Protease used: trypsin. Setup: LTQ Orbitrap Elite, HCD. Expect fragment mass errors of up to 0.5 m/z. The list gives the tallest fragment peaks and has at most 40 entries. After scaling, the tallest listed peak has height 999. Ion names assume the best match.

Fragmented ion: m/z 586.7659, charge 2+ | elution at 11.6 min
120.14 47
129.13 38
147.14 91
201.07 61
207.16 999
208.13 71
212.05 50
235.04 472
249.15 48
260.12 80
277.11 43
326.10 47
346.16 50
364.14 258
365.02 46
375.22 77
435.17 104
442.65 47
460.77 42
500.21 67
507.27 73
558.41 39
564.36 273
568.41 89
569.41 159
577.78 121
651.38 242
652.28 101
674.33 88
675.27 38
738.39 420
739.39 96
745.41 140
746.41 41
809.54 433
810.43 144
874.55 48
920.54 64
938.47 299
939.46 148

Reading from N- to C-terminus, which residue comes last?
Lysine, symbol K.

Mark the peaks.
147.14 y1+ +K; 507.27 y5+; 564.36 y6+ +G; 651.38 y7+ +S; 326.10 y7++; 738.39 y8+ +S; 809.54 y9+ +A; 938.47 y10+ +E; 235.04 b2+ +SF; 364.14 b3+ +E; 435.17 b4+ +A; 129.13 y1-H2O+; 375.22 y3-H2O+; 920.54 y10-H2O+; 460.77 y10-H2O++; 346.16 b3-H2O+; 207.16 a2+; 577.78 precursor-H2O++; 120.14 Imm-F; 365.02 b3+ isotope; 652.28 y7+ isotope; 739.39 y8+ isotope; 810.43 y9+ isotope; 939.46 y10+ isotope

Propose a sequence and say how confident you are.
SFEASSGGGM(ox)VK (near certain, 99%)